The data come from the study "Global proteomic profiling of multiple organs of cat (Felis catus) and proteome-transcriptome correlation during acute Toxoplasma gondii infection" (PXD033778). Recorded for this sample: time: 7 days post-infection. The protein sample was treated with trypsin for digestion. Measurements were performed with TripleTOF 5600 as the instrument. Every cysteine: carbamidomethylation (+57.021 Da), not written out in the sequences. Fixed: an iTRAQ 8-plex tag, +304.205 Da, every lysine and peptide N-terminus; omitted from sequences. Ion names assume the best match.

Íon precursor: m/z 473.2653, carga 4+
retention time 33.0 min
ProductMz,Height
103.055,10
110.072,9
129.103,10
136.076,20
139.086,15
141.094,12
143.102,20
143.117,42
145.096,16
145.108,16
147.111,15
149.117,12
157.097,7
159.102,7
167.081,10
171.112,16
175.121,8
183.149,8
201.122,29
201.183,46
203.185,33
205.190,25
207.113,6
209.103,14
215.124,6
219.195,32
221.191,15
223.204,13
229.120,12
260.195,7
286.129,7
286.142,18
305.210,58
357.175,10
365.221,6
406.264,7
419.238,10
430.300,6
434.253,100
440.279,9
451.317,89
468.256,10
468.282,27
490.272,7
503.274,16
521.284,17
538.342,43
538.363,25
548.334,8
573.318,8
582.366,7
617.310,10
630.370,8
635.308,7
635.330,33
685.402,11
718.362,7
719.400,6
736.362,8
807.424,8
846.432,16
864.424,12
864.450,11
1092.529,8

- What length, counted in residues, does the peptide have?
  The peptide has 12 residues.

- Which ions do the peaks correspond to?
  y1 = 451.317 | y2 = 538.342 | y3 = 685.402 | b1 = 434.253 | b2 = 521.284 | b3 = 635.330 | b4 = 736.362 | b5 = 807.424 | b6 = 864.424 | b8 = 1092.529 | b2-H2O = 503.274 | b3-H2O = 617.310 | b4-H2O = 718.362 | b6-H2O = 846.432 | a1 = 406.264 | int AGID = 357.175 | cleaved tag = 305.210

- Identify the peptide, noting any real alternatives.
  ESNTAGIDIFSK, probability 0.99

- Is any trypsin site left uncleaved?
  No.

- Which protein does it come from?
  Chloride intracellular channel protein (CLIC5, A0ABI7Z8C3), residues 296 to 307.

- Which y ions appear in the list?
  y1, y2 and y3.